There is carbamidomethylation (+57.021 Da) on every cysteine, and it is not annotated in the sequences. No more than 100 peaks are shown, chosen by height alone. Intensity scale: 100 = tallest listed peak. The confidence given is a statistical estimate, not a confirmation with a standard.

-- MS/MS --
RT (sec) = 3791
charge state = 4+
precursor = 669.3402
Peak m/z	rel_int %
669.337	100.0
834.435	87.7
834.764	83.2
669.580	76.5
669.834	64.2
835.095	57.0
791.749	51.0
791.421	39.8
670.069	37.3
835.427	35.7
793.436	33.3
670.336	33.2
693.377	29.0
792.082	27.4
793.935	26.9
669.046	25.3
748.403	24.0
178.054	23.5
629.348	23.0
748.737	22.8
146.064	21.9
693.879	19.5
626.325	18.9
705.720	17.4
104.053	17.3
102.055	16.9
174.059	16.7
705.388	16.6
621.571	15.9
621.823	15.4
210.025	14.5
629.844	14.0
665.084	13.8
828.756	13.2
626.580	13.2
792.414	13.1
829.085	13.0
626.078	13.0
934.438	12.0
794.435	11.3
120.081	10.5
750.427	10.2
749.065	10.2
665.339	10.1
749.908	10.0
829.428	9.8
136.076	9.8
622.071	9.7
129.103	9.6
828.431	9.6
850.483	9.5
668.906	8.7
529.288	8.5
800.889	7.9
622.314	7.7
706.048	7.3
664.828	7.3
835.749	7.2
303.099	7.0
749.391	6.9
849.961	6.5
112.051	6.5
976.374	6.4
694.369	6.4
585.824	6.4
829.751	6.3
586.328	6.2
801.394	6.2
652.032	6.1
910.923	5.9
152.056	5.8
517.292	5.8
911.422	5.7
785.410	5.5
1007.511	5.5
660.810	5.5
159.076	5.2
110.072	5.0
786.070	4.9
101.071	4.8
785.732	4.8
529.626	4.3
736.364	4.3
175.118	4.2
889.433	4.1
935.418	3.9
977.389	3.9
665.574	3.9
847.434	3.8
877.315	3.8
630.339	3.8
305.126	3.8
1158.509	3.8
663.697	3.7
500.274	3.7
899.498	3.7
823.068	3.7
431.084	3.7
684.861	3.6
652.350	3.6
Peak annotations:
precursor^4+ 669.337
y21^3+ 834.435
y21^3+ isotope 834.764
y21^3+ 2nd isotope 835.095
y20^3+ isotope 791.749
y20^3+ 791.421
y21^3+ 3rd isotope 835.427
y14^2+ 793.436
y12^2+ 693.377
y20^3+ 2nd isotope 792.082
y14^2+ isotope 793.935
y19^3+ 748.403
y11^2+ 629.348
y19^3+ isotope 748.737
a1 146.064
y12^2+ isotope 693.879
y18^3+ isotope 705.720
M immonium 104.053
E immonium 102.055
b1 174.059
y18^3+ 705.388
y11^2+ isotope 629.844
precursor-NH3^4+ 665.084
y20^3+ 3rd isotope 792.414
y14^2+ 2nd isotope 794.435
y19^3+ 2nd isotope 749.065
y6 665.339
y13^2+ 749.908
Y immonium 136.076
y14^3+ 529.288
y18^3+ 2nd isotope 706.048
precursor-H2O^4+ 664.828
b2 303.099
y15^2+ 849.961
b7 976.374
y10^2+ 585.824
y10^2+ isotope 586.328
y17^3+ 652.032
y9^2+ 517.292
H immonium 110.072
Q immonium 101.071
y14^3+ isotope 529.626
y1 175.118
b6 877.315
b9-H2O 1158.509
y13^3+ 500.274
y16^2+ 899.498
y12-NH3^2+ 684.861
Peptide matches:
- [Acetyl]-MEEECRVLSIQSHVIRGYVGNR, 99%
PTMs: acetylation on the N-terminus | Precursor error: +7.5 ppm | From protein: Pyridoxal kinase (PDXK, O00764) | Protein's organism: Homo sapiens | Precursor neutral mass: 2673.332 Da | Residues the ladder does not order: V14-R16, G17-N21

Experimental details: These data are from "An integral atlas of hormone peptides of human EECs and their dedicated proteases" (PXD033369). The origin of the sample is Homo sapiens. Experimental condition: genotype: PCSK1 knockout. Digestion: trypsin. Instrument for these spectra: Orbitrap Exploris 480.